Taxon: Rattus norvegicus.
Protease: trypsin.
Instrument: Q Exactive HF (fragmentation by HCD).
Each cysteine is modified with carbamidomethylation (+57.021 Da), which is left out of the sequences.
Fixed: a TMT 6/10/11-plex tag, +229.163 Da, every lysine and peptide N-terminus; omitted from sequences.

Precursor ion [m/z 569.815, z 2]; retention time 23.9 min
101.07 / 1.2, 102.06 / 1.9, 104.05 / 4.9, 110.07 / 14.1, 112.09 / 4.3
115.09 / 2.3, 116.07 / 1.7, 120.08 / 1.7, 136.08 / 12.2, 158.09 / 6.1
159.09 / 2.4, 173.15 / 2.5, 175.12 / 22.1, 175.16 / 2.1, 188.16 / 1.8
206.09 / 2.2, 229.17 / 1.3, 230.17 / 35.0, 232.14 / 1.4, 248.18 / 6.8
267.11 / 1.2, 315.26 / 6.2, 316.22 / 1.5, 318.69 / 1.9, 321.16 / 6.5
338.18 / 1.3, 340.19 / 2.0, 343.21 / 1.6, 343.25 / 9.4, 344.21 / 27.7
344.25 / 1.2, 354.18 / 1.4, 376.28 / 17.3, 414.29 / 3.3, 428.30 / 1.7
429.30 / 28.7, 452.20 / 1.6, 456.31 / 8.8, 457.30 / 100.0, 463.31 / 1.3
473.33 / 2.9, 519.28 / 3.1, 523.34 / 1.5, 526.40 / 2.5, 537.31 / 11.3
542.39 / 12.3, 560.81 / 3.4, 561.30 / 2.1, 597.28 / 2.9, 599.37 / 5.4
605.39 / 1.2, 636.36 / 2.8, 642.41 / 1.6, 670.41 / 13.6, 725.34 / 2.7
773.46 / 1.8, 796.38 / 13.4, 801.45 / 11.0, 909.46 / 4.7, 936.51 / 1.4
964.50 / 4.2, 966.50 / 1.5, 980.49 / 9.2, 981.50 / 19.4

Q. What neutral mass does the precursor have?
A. The value is 1137.615 Da, the product of (m/z − 1.00728) and 2.

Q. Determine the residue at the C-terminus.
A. R = arginine.

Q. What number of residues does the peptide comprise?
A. Number of residues: 8.

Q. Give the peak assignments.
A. y1 (175.12), y2 (338.18), y5 (597.28), y6 (725.34), y7 (796.38), b1 (343.25), b2 (414.29), b4 (599.37), b5 (670.41), b6 (801.45), b7 (964.50), y1-NH3 (158.09), y2-NH3 (321.16), y3-NH3 (452.20), a1 (315.26), a6 (773.46), a7 (936.51), p-H2O++ (560.81), p-NH3++ (561.30), imm(Q) (101.07), imm(M) (104.05), imm(R-NH3) (112.09), imm(Y) (136.08), whole tag (230.17)

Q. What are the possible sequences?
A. IAQGAMYR
Confidence: 0.99
Not ruled out: n/a

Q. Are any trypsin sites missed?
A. It has none.

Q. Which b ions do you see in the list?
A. b1, b2, b4, b5, b6 and b7.

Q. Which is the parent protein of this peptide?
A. Annexin A6 (Anxa6, P48037), residues 4 to 11.